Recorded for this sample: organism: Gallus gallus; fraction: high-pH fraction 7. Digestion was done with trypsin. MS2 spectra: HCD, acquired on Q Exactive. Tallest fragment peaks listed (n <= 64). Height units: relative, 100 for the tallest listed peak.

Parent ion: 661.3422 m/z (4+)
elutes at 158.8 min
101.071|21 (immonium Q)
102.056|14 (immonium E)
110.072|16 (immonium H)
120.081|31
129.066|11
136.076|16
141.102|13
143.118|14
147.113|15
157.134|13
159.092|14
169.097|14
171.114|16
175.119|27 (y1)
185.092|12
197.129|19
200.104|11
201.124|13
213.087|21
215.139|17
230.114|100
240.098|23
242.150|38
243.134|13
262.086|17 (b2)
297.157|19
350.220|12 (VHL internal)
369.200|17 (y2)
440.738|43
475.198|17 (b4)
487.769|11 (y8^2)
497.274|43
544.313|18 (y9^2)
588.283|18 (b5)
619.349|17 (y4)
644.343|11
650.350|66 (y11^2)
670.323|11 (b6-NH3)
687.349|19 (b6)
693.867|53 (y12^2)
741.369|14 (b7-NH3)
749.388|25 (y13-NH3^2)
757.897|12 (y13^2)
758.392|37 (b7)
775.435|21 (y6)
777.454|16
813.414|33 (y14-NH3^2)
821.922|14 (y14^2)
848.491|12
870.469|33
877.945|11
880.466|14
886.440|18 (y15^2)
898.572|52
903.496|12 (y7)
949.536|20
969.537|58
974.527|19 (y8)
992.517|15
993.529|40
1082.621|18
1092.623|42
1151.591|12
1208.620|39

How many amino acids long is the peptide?
Residues: 23.

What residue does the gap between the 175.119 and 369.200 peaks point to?
The spacing comes out at 194.081. That corresponds to histidine (H) with carbamidomethylation, residue mass 194.080.

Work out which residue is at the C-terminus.
Arginine [R].

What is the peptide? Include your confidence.
TC[Carbamidomethyl]NVLVALEQQSPDIAQGVHLH[Carbamidomethyl]R
Posterior probability: 85%

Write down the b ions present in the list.
b2, b4, b5, b6 and b7.

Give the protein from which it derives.
S-adenosylmethionine synthase (MAT1A, E1C735, Gallus gallus), residues 104 to 126.